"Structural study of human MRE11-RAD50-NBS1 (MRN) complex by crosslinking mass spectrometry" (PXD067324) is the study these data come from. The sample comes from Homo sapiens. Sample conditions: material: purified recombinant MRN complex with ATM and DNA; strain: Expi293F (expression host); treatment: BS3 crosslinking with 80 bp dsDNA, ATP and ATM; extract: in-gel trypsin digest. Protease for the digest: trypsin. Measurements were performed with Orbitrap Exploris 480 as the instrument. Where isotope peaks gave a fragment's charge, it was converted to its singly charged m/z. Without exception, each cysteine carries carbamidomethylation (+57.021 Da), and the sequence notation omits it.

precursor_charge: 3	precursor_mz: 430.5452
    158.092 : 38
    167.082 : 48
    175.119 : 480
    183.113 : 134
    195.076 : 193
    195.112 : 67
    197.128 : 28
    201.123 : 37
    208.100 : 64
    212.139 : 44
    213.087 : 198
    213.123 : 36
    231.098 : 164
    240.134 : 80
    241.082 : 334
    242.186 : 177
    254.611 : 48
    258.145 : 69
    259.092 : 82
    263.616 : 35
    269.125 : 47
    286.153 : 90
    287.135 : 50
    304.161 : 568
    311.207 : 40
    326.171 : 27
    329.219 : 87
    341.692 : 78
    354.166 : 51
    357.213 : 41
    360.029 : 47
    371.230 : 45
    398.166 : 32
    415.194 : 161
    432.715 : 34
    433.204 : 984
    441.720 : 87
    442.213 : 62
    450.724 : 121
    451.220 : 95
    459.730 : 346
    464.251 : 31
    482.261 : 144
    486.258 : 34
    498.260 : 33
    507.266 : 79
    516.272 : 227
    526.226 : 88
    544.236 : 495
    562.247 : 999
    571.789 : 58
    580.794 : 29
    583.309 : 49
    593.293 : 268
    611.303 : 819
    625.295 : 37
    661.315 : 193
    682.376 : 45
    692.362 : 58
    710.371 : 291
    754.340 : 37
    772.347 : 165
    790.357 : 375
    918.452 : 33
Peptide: EELKEVEEER
How sure: almost certain
Molecular formula: C53H88N14O23 | Calculated mass: 1288.6147 Da | Backbone bonds with an ion: 9 of 9 | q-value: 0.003 | Source protein: DNA repair protein RAD50 (RAD50, Q92878) | Protein positions: 1029-1038 | Organism: Homo sapiens | Cleavage: one end was not made by the enzyme | Order taken from the database: none
Fragment assignments:
175.12,y1
304.16,y2
433.20,y3
562.25,y4
661.32,y5
790.36,y6
918.45,y7
459.73,y7++
516.27,y8++
580.79,y9++
259.09,b2
158.09,y1-NH3
286.15,y2-H2O
287.14,y2-NH3
415.19,y3-H2O
208.10,y3-H2O++
544.24,y4-H2O
772.35,y6-H2O
450.72,y7-H2O++
451.22,y7-NH3++
507.27,y8-H2O++
571.79,y9-H2O++
241.08,b2-H2O
354.17,b3-H2O
482.26,b4-H2O
611.30,b5-H2O
710.37,b6-H2O
231.10,a2
240.13,internal KE-H2O
242.19,internal LK
258.15,internal KE
357.21,internal KEV
371.23,internal ELK
486.26,internal KEVE